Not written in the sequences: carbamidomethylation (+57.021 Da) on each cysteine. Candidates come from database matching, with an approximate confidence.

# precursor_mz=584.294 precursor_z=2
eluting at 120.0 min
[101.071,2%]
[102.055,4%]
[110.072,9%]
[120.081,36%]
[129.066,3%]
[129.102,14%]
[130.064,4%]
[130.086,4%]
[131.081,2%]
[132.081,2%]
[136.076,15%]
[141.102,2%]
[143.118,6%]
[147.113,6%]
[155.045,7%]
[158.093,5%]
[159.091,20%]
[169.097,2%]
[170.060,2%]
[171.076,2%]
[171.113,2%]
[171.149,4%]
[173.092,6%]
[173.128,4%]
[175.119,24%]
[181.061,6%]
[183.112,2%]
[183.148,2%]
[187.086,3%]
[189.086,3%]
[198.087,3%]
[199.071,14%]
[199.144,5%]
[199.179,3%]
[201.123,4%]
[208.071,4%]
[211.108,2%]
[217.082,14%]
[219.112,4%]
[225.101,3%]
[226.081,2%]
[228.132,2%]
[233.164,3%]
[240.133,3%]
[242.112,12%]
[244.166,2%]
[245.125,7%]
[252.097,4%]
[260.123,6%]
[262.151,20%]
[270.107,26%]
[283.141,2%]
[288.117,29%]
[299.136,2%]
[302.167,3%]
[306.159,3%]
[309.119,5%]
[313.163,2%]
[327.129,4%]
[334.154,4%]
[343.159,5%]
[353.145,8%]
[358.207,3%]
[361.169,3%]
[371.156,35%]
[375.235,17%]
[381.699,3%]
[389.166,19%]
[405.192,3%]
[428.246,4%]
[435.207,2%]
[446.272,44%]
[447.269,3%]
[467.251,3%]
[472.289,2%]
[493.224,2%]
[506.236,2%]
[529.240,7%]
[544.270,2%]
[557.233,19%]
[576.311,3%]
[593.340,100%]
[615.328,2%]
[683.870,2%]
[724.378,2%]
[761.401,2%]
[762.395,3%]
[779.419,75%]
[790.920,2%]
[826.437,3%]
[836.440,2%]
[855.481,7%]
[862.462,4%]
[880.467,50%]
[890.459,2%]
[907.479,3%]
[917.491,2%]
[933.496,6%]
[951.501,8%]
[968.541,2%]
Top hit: [+27.9949]-TSATWFALSR
Confidence: probable
Modified residues: formylation on the N-terminus | Matched intensity: 73% | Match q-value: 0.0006 | Measured neutral mass: 1166.573 Da
What each peak is:
175.119,y1
262.151,y2
375.235,y3
446.272,y4
593.340,y5
779.419,y6
880.467,y7
951.501,y8
217.082,b2
288.117,b3
389.166,b4
158.093,y1-NH3
245.125,y2-NH3
358.207,y3-NH3
576.311,y5-NH3
762.395,y6-NH3
381.699,y6-NH3++
862.462,y7-H2O
933.496,y8-H2O
467.251,y8-H2O++
199.071,b2-H2O
270.107,b3-H2O
371.156,b4-H2O
557.233,b5-H2O
102.055,a1
189.086,a2
260.123,a3
361.169,a4
173.092,AT internal
173.128,LS-CO internal
183.112,LS-H2O internal
201.123,LS internal
219.112,FA internal
306.159,WF-CO internal
334.154,WF internal
405.192,WFA internal
506.236,ATWF internal
120.081,F immonium
159.091,W immonium

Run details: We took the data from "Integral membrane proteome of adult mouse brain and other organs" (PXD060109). Species: Mus musculus. Conditions of this sample: genotype: wild type; material: kidney; extract: integral membrane fraction (carbonate-extracted); time: adult. Cleaved with trypsin.